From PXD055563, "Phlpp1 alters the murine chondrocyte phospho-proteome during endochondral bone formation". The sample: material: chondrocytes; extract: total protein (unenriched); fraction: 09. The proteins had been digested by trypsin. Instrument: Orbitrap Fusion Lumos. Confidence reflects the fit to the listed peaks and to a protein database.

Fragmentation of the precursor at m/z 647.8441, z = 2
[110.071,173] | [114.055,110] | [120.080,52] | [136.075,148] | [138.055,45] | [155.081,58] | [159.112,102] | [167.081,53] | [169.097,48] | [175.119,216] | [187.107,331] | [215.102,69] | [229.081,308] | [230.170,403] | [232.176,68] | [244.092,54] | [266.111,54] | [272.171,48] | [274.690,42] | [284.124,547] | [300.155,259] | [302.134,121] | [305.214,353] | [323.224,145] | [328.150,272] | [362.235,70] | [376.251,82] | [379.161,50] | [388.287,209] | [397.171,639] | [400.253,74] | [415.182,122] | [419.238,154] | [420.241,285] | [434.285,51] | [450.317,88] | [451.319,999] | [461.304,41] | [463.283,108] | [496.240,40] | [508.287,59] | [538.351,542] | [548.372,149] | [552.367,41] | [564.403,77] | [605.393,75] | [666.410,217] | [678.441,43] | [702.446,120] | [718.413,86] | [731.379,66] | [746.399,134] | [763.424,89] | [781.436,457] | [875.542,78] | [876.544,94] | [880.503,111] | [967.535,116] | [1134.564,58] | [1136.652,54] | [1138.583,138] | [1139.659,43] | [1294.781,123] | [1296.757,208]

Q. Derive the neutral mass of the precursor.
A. 1293.674 Da, found by subtracting 1.00728 from the m/z and multiplying the difference by 2.

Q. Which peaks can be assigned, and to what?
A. 451.319 is y(1)+ +K(tmtpro), 538.351 is y(2)+ +S, 666.410 is y(3)+ +Q, 781.436 is y(4)+ +D, 880.503 is y(5)+ +V, 967.535 is y(6)+ +S, 114.055 is b(1)+ +(ac)-A, 229.081 is b(2)+ +D, 328.150 is b(3)+ +V, 415.182 is b(4)+ +S, 763.424 is y(4)-H2O+, 397.171 is b(4)-H2O+, 496.240 is b(5)-H2O+, 300.155 is a(3)+, 159.112 is VS-CO internal, 169.097 is VS-H2O internal, 187.107 is VS internal, 215.102 is DV internal, 244.092 is DQ internal, 284.124 is DVS-H2O internal, 302.134 is DVS internal, 305.214 is cleaved tag

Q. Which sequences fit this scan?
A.
1. (ac)-ADVSVDQSK(tmtpro) (confidence 0.99)

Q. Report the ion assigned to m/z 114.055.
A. m/z 114.055 is assigned as b(1)+, that is, the first residue (A), charge 1+.

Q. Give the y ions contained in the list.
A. y1, y2, y3, y4, y5 and y6.

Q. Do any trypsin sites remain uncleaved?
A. Count: 0.

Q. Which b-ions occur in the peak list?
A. b1, b2, b3 and b4.